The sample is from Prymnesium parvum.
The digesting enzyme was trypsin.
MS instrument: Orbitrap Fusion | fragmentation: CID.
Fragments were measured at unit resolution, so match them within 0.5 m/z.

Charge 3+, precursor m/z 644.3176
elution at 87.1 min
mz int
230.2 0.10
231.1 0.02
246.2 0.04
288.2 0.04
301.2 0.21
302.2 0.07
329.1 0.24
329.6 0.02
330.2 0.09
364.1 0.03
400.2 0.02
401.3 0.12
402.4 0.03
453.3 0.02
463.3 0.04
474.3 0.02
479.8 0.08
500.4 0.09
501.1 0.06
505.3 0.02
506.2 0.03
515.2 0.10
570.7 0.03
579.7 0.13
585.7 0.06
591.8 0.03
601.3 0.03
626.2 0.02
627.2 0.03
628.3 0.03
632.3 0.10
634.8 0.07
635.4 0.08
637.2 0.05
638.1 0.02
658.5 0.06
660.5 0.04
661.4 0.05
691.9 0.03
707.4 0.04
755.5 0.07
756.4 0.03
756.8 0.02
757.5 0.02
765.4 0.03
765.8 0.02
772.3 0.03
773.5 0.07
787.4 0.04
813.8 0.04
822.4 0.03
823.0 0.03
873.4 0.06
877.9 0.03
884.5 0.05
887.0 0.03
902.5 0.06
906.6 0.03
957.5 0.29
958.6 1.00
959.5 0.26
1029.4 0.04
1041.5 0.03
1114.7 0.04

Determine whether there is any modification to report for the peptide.
None.

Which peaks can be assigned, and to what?
288.2 (y2) | 301.2 (y5^2) | 401.3 (y3) | 402.4 (y3 iso1) | 500.4 (y4) | 515.2 (b9^2) | 579.7 (b10^2) | 601.3 (y5) | 658.5 (y6) | 691.9 (y12^2) | 755.5 (y7-H2O) | 756.4 (y7-H2O iso1) | 765.4 (y13^2) | 773.5 (y7) | 822.4 (b15^2) | 884.5 (y8-H2O) | 887.0 (y15^2) | 902.5 (y8) | 1029.4 (b9)

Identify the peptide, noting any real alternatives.
ASQDFEHTLEDGTVIIR (0.99)